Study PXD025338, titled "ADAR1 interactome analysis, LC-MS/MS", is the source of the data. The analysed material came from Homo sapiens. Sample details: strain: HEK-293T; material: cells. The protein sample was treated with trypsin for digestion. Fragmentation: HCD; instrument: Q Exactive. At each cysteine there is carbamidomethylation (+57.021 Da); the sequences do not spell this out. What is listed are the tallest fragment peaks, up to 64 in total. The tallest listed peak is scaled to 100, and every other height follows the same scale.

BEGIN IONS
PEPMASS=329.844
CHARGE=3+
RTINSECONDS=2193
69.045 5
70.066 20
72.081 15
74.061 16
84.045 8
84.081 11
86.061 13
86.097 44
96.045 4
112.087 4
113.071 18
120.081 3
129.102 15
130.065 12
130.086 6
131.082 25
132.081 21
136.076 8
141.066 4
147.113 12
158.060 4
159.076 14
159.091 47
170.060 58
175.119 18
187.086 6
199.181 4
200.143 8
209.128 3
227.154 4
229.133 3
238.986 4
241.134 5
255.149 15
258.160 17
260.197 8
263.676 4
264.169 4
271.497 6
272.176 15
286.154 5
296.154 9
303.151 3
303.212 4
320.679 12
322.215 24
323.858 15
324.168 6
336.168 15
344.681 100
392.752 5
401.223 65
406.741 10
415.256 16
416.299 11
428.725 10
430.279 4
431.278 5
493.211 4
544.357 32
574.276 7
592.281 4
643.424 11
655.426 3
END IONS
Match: WLPMRER
Assignment confidence: 98%
Modified residues: none; Share of listed intensity explained: 41%; Bond coverage: 4 of 6; Species: Homo sapiens; Neutral mass: 986.510 Da
Assigned peaks:
* 175.119 = y1
* 296.154 = y4^2+
* 344.681 = y5^2+
* 401.223 = y6^2+
* 286.154 = y2-18
* 574.276 = y4-17
* 336.168 = y5-17^2+
* 272.176 = a2
* 324.168 = precursor-17^3+
* 70.066 = immonium P
* 84.045 = immonium E-18
* 86.097 = immonium L/I
* 112.087 = immonium R-17
* 159.091 = immonium W